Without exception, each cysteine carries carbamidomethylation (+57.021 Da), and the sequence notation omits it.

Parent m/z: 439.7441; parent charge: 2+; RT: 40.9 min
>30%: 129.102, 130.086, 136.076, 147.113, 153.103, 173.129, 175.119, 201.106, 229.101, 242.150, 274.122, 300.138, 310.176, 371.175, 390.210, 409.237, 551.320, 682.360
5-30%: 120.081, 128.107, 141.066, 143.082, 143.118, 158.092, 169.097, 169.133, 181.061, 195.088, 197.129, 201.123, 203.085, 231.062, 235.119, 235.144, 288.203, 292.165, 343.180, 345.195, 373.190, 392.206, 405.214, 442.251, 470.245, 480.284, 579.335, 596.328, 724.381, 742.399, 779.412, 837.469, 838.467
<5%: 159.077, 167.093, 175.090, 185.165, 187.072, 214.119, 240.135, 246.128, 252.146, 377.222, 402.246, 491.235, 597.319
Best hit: VPMAAVYK (0.99)
Formula: C41H67N9O10S | Precursor mass error: +0.6 ppm | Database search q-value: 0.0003 | Source protein: Protease II (ptrB, Q73KS7) | Location: 434-441 | Precursor neutral mass: 877.474 Da | Stretches of unproven order: none
Assignments: y2 310.176 | internal-PMAA 371.175 | y1-H2O 129.102 | immonium Y 136.076 | y1 147.113 | internal-MAA 274.122 | y6 682.360 | internal-PMA 300.138 | y5 551.320 | y1-NH3 130.086 | internal-AAV 242.150 | y7²⁺ 390.210 | b5 470.245 | a2 169.133 | y4 480.284 | b2 197.129 | internal-MAAV 373.190 | y2-H2O 292.165 | a5 442.251 | y7 779.412 | internal-AAVY 405.214
Probably co-isolated: SIVNM[Oxidation]YGHLQGHVQR (4+), giving y1 175.119 | b2 201.123 | y3 402.246 | y5 596.328 | y6 724.381 | y7 837.469

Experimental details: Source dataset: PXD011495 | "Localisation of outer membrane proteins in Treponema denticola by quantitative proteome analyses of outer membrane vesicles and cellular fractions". Sample source (organism): Treponema denticola ATCC 35405. Sample conditions: strain: ATCC 35405. Proteolytic enzyme: trypsin. Spectra were acquired by HCD fragmentation; the instrument was Q Exactive.